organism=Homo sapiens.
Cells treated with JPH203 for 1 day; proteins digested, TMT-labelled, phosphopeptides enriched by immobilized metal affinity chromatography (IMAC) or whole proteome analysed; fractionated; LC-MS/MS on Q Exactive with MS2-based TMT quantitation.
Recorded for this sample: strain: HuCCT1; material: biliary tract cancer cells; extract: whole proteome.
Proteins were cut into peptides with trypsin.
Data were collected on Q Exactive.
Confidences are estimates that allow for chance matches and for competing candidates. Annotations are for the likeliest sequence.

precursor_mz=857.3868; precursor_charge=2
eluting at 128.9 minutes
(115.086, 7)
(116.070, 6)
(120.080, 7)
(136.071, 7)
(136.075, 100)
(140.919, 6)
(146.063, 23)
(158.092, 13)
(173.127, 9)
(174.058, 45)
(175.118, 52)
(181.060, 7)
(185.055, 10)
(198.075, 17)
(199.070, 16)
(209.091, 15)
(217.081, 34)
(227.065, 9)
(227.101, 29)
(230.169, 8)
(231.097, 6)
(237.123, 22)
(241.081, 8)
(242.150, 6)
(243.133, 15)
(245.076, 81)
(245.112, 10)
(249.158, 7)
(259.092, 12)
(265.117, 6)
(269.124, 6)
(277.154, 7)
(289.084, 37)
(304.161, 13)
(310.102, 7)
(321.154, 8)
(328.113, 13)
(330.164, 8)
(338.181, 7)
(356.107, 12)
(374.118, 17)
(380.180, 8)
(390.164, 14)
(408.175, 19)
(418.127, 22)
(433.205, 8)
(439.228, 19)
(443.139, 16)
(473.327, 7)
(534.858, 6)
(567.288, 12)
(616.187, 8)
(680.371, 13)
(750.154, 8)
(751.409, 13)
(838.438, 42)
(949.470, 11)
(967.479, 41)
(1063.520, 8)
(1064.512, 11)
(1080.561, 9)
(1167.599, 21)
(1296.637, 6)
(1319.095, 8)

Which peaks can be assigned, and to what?
mz,ion
136.075,immonium Y
245.076,DE internal
175.118,y1
174.058,b1
838.438,y7
967.479,y8
289.084,b2
217.081,ES internal
146.063,a1
418.127,b3
237.123,TY-CO internal
1167.599,y10
439.228,y3
374.118,DEE internal
199.070,ES-H2O internal
243.133,LE internal
680.371,y5
751.409,y6
158.092,y1-NH3
259.092,EE internal
356.107,DEE-H2O internal
567.288,y4
949.470,y8-H2O
1080.561,y9
227.065,DE-H2O internal
330.164,ESL internal
241.081,EE-H2O internal
321.154,y2-NH3
616.187,b5-H2O
338.181,y2
231.097,EE-CO internal
1296.637,y11
265.117,TY internal
242.150,LQ internal

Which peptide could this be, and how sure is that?
[Acetyl]-MDEESLESALQTYR - almost certain, 99%

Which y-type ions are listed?
y1, y2, y3, y4, y5, y6, y7, y8, y9, y10 and y11.

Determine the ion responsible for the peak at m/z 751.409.
Assignment for m/z 751.409: y6, i.e. the last 6 residues (ALQTYR), charge 1+.

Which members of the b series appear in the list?
b1, b2 and b3.